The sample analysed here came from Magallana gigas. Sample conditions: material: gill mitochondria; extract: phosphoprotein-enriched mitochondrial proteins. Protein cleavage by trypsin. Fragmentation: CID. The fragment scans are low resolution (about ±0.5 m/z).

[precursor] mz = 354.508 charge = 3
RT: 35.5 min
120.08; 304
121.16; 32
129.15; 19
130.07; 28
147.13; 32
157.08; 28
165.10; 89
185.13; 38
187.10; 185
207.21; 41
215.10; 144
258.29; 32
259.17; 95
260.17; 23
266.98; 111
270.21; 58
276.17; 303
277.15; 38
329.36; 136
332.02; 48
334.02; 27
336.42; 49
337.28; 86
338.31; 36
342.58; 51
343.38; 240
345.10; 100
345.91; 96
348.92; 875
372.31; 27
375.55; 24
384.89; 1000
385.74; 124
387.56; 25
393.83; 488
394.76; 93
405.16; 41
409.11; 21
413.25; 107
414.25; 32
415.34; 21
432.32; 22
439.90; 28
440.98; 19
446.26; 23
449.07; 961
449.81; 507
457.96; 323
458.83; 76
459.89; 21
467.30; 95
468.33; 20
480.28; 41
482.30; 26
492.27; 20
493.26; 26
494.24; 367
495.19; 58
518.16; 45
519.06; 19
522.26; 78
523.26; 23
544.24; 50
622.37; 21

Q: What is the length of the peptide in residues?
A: Length: 8 residues.

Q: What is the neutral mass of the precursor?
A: (m/z − 1.00728) × 3 = 1060.502 Da.

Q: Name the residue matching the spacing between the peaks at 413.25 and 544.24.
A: The distance between the peaks is 130.99, which fits the residue mass of methionine (M), 131.04.

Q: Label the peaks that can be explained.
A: y1 (147.13), y3 (413.25), y4 (544.24), y5 2+ (329.36), y7 2+ (457.96), b3 (405.16), b4 (518.16), b2-NH3 or y2-NH3 (259.17), y2 or b2 (276.17), b6-H2O 2+ or y6-H2O 2+ (384.89), y6 2+ or b6 2+ (393.83), p-H2O 3+ (348.92), immonium F (120.08), y3 M+1 (414.25), b4 M+1 (519.06)

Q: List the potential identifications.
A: FQELMHEK
How sure: 0.99